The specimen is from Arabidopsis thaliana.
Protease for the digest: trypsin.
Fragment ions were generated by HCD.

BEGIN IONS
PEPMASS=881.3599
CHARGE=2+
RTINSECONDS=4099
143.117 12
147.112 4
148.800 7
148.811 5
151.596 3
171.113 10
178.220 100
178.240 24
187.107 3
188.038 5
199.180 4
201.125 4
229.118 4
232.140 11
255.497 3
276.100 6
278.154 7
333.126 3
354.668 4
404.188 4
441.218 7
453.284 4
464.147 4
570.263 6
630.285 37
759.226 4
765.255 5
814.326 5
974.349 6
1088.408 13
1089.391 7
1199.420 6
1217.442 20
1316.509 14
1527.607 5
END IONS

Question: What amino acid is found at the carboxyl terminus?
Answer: K (lysine).

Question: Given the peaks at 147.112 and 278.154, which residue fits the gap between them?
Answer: The distance between the peaks is 131.042, which fits the residue mass of methionine (M), 131.040.

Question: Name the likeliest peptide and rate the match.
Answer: GLAGM(+15.99)VENC(+57.02)EDEYMK
Confidence: very high

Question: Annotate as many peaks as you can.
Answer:
143.117,a2
147.112,y1
171.113,b2
276.100,internal-AGM(+15.99)
278.154,y2
441.218,y3
570.263,y4
814.326,y6
974.349,y7
1088.408,y8
1199.420,y9-18
1217.442,y9
1316.509,y10
1527.607,y13-64

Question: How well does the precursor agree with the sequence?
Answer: Theoretical m/z 881.3601; mass error -0.2 ppm.

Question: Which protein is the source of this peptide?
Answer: Protease Do-like 9 (DEGP9, Q9FL12), residues 535 to 549 (not unique: other genes encoding it, 1).

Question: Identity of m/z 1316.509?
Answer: Peak at m/z 1316.509, assigned y10: the last 10 residues (VENCEDEYMK), charge 1+.